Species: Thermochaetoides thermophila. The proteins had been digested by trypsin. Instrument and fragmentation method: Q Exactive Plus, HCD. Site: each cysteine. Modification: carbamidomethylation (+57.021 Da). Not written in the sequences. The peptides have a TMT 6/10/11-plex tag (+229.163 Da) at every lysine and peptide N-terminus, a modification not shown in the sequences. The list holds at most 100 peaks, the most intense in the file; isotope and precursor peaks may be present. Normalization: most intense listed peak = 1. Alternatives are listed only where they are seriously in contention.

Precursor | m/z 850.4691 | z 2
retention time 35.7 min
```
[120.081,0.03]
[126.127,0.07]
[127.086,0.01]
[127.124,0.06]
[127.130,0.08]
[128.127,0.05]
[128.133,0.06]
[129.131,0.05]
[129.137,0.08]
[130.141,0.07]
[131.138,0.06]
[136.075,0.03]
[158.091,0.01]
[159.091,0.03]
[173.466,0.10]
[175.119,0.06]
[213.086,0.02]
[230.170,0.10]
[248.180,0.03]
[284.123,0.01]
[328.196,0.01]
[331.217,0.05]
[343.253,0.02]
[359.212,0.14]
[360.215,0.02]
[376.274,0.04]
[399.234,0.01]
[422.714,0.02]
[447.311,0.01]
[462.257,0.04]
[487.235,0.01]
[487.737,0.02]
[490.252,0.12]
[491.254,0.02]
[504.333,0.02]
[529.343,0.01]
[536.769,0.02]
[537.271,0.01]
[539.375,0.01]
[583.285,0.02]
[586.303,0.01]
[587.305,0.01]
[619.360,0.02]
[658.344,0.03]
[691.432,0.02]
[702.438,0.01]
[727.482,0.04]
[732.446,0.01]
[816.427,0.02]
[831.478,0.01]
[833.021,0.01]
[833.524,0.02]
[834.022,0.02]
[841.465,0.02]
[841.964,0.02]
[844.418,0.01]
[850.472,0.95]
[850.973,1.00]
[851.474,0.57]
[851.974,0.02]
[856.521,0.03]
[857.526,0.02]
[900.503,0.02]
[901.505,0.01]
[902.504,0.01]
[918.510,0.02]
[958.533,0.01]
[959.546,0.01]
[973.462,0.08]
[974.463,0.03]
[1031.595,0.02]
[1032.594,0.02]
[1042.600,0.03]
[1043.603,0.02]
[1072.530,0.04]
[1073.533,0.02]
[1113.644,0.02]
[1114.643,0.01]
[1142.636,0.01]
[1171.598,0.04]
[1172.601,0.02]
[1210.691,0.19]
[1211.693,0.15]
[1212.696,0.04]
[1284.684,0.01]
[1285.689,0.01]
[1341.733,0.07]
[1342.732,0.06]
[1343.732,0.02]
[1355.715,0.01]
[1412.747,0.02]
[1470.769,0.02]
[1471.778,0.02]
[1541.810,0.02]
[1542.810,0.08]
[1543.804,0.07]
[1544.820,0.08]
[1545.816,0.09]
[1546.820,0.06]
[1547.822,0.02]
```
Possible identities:
- EMPAWEVVLAGLR (almost certain, 99%)
Modifications: only the fixed ones | Intensity explained: 80% | Backbone bonds with an ion: 12 of 12 | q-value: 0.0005 | Protein match: Copper-exporting ATPase-like protein (CTHT_0043360, G0S8T9) | Protein positions: 1873-1885 | Species: Chaetomium thermophilum | Measured neutral mass: 1698.924 Da | Order not fixed by the main ion series: none
Ion assignments:
850.97: precursor^2+i
850.47: precursor^2
851.47: precursor^2+2i
1210.69: y11
1211.69: y11+i
359.21: b1
490.25: b2
230.17: cleaved tag
127.13: reporter ion
973.46: b6
129.14: reporter ion
126.13: reporter ion
1341.73: y12
130.14: reporter ion
175.12: y1
131.14: reporter ion
1342.73: y12+i
127.12: reporter ion
128.13: reporter ion
128.13: reporter ion
331.22: a1
129.13: reporter ion
727.48: y7
1072.53: b7
1171.60: b8
1212.70: y11+2i
462.26: a2
658.34: b4
974.46: b6+i
159.09: immonium W
856.52: y8
1042.60: y9
1073.53: b7+i
491.25: b2+i
1172.60: b8+i
851.97: precursor^2+3i
360.22: b1+i
1113.64: y10
816.43: a5
1343.73: y12+2i
841.96: precursor-H2O^2+i
1412.75: b11
841.47: precursor-H2O^2
1043.60: y9+i
857.53: y8+i
583.29: internal PAWEV
1285.69: b9+i
399.23: y4-NH3
529.34: y5
844.42: b5
1284.68: b9
328.20: y3-NH3
1355.72: b10
158.09: y1-NH3
1114.64: y10+i